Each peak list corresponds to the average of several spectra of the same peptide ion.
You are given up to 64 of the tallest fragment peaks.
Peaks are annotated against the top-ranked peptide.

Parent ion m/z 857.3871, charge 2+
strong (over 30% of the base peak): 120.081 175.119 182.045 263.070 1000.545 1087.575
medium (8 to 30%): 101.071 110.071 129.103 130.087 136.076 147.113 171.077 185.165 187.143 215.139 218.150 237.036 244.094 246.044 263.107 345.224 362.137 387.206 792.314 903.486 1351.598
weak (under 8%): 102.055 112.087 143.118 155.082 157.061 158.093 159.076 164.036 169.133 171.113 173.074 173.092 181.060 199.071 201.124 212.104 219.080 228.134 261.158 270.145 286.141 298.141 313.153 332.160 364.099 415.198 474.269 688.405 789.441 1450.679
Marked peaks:
b2 263.070
y10 1000.545
y1 175.119
y11 1087.575
b3 362.137
internal-TI 215.139
y9 903.486
y3 345.224
internal-TI-28 187.143
b3-64 298.141
y1-17 158.093
internal-PGG 212.104
y4 474.269
E immonium 102.055
b2-64 199.071
internal-PG 155.082
internal-AV 171.113
internal-GT 159.076
internal-PGGT 313.153
R-17 immonium 112.087
y6 688.405
internal-AV-28 143.118
y7 789.441
Assignment: DM(ox)VC(hex)SPGGTTIEAVR
Posterior probability: 0.99
Modifications: oxidation on M2 and a hexose on C4 | Elemental formula: C68H116N18O29S2 | Bonds covered: 10 of 14 | Protein: Pyrroline-5-carboxylate reductase (proC, P0A9L8) | Residues: 227-241 | Order not shown by the fragments: D1-M2, T10-I11, A13-V14

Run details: In terms of species, the sample is from Escherichia coli. Method used for fragmentation: HCD.